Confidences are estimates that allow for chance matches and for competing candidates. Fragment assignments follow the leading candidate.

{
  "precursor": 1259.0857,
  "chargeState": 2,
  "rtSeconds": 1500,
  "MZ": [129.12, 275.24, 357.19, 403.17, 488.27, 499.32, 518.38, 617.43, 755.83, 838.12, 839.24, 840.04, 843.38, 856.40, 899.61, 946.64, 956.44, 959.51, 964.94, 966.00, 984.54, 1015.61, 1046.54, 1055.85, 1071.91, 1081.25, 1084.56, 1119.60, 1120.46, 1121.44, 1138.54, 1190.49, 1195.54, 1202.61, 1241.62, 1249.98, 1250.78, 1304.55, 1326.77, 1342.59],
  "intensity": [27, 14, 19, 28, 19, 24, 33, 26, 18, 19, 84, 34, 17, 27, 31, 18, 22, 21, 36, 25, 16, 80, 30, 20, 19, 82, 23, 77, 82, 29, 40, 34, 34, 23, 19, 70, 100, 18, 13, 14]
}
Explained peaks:
1081.25 y18²⁺
1015.61 y17²⁺
1249.98 precursor-H2O²⁺
1138.54 y19²⁺
1195.54 b10-H2O
518.38 y4
1046.54 y9
129.12 y1-H2O
617.43 y5
1202.61 y20²⁺
1084.56 b9
956.44 b8
838.12 y14²⁺
357.19 b3
488.27 b4
1304.55 y11
843.38 b7
275.24 y2
1342.59 b11
Sequence: IKDMPEELQEEEGQEDVNEKK
Confidence: 99%
Modifications: none | Cleavages seen: 13 of 20 | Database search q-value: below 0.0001 | Protein: Protein Shroom3 (Shroom3, Q9QXN0)

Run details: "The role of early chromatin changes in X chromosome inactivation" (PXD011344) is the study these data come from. The sample comes from Mus musculus. Recorded for this sample: strain: TX1072 female embryonic stem cell line or derived clone; material: embryonic stem cell nuclear extract; extract: anti-FLAG immunoprecipitation, on-bead digest. The digestion used trypsin. Setup: Orbitrap Fusion, HCD. MS2 resolution: low (0.5 m/z tolerance).